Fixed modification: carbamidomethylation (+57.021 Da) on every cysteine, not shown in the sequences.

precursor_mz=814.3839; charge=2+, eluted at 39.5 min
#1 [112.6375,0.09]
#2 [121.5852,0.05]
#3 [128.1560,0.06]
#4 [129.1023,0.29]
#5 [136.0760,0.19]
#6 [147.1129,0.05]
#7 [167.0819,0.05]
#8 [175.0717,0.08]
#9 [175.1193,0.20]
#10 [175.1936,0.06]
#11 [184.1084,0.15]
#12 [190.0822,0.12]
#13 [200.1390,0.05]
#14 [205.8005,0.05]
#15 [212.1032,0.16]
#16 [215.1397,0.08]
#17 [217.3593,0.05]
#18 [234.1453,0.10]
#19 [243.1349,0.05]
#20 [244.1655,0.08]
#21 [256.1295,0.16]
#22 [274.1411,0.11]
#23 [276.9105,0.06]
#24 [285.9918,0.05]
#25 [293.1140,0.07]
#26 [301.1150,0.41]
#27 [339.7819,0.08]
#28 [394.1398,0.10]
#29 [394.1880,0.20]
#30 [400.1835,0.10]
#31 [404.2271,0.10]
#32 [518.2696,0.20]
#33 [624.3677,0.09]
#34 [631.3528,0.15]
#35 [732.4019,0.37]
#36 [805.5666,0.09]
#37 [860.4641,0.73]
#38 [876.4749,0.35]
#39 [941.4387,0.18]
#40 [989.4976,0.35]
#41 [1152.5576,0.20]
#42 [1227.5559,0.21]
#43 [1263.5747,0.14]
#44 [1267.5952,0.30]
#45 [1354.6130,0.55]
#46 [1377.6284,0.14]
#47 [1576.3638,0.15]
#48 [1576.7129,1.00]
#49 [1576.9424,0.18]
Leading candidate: SSVSDYEQTLNTQR
Estimated probability: 0.99
Modified residues: none
Calculated monoisotopic mass: 1626.7485 Da
From protein: HECT-type E3 ubiquitin transferase (A0A3Q0KSC8)
Measured neutral mass: 1626.753 Da
Order taken from the database: T12-Q13
Identified fragments: Y immonium (136.0760) | b2 (175.0717) | y1 (175.1193) | int(TL) (215.1397) | b3-H2O (256.1295) | b3 (274.1411) | int(YE) (293.1140) | y3 (404.2271) | y4 (518.2696) | y5 (631.3528) | y6 (732.4019) | y7 (860.4641) | y8 (989.4976) | y9 (1152.5576) | y10 (1267.5952) | y11 (1354.6130)

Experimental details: The sample was sourced from Schistosoma mansoni. Sample details: material: esophageal fragment; time: adult, 45 days after mouse infection. Digestion: trypsin.